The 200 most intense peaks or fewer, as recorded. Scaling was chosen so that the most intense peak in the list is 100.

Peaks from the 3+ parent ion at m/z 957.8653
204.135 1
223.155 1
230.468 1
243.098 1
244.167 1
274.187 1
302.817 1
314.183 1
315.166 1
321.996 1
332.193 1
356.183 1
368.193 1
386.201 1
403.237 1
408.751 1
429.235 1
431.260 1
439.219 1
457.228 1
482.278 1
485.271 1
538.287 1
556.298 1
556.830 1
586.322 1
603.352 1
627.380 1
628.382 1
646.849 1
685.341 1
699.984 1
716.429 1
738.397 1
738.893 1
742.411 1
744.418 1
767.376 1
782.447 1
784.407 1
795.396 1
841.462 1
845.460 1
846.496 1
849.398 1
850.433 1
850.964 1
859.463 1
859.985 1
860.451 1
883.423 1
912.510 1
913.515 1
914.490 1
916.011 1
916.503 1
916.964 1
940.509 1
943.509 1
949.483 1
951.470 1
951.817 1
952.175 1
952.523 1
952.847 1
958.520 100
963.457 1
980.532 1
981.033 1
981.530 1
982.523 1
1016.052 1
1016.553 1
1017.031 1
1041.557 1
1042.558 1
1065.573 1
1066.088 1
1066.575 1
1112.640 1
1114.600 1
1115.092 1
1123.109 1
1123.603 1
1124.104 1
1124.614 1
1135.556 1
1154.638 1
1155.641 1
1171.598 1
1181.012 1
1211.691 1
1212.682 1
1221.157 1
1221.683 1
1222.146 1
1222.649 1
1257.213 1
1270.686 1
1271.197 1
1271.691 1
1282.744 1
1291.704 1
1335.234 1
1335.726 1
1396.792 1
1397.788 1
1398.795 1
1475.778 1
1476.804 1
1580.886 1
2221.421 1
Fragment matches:
ion	m/z
y2+	204.14
y3-H2O+	314.18
b3+	315.17
y3+	332.19
y4+	431.26
b10++	556.83
y6+	627.38
y6+ M+1	628.38
y14++	738.40
y14++ M+1	738.89
y7+	742.41
y8+	841.46
b16-NH3++	850.96
b16++	859.46
b8+	912.51
b17++	916.01
p-NH3+++	952.18
b18++	980.53
b18++ M+1	981.03
b18++ M+2	981.53
b19++	1016.05
b19++ M+1	1016.55
y10+	1041.56
y10+ M+1	1042.56
b20++	1065.57
b10+	1112.64
b21-NH3++	1114.60
b21-NH3++ M+1	1115.09
b21++	1123.11
b21++ M+1	1123.60
b21++ M+2	1124.10
b21++ M+3	1124.61
y11+	1154.64
y11+ M+1	1155.64
b11+	1211.69
b23++	1221.16
b24++	1270.69
b24++ M+1	1271.20
b24++ M+2	1271.69
b12+	1282.74
y12+	1291.70
b13+	1396.79
b13+ M+1	1397.79
b13+ M+2	1398.80
y14+	1475.78
b14-NH3+	1476.80
b15+	1580.89
Sequences that fit:
1. VTNRNITLSLVANPSHLEAVDPVVQGK: 0.99
Modifications: none
Chemical formula: C125H211N37O40
Calculated mass: 2870.5614 Da
Error: +4.4 ppm
Explained intensity: 6%
Bonds covered: 16 of 26
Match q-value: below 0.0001
Source protein: 2-oxoglutarate dehydrogenase-like, mitochondrial (Ogdhl, E9Q7L0)
Residues: 367-393
Taxon: Mus musculus
Observed mass: 2870.574 Da

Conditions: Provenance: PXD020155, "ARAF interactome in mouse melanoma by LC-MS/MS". The sample comes from Mus musculus. Protease: trypsin. The peptide ions were fragmented by HCD; the mass spectrometer was Q Exactive HF-X.